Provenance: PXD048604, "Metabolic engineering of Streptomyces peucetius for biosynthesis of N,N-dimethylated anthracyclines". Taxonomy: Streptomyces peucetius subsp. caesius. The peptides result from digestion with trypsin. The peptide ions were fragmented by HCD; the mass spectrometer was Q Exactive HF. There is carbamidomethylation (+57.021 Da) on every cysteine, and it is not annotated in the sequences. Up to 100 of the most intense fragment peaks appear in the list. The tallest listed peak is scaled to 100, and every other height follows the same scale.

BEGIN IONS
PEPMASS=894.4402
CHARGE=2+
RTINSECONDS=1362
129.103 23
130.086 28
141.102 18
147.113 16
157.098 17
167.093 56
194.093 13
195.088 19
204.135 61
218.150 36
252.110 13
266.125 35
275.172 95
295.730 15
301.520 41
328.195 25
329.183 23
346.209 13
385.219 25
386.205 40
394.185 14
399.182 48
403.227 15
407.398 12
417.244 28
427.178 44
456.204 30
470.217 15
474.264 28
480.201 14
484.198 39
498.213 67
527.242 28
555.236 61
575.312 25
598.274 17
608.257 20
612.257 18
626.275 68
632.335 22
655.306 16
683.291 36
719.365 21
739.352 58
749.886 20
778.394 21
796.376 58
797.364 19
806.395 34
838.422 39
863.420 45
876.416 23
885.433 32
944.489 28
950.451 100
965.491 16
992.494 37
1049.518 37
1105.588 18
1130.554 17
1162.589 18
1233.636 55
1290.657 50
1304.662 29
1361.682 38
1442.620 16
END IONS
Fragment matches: none made
Best hit: unassigned